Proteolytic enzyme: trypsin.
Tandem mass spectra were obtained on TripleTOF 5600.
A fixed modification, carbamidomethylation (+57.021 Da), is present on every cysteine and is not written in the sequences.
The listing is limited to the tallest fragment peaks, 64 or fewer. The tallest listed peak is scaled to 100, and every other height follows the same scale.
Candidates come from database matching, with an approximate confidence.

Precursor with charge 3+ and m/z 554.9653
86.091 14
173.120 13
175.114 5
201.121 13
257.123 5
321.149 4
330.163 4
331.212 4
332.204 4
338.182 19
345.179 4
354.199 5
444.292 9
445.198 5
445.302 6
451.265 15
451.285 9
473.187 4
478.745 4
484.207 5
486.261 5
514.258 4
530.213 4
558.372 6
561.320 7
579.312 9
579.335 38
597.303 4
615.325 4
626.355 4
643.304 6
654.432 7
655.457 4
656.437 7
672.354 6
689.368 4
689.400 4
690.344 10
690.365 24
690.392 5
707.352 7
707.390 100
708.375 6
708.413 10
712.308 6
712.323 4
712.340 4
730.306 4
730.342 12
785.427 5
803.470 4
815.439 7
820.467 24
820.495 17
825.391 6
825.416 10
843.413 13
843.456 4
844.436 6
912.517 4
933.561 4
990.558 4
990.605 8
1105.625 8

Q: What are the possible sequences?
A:
  TVEDLDGLIQQIYR (prob. 99%)

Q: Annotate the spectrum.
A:
| m/z | ion |
|---|---|
| 201.121 | b2 |
| 257.123 | int. QQ |
| 321.149 | y2-NH3 |
| 330.163 | b3 |
| 338.182 | y2 |
| 354.199 | y5(2+) |
| 445.198 | b4 |
| 451.265 | y3 |
| 473.187 | int. EDLD |
| 579.335 | y4 |
| 690.365 | y5-NH3 |
| 707.390 | y5 |
| 712.308 | b7-H2O |
| 820.467 | y6 |
| 825.391 | b8-H2O |
| 843.413 | b8 |
| 933.561 | y7 |
| 990.558 | y8 |

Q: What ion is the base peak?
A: That peak, m/z 707.390, is y5: the last 5 residues (QQIYR), charge 1+.

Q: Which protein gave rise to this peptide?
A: A-kinase anchor protein 8-like (AKAP8L, Q9ULX6), residues 449 to 462.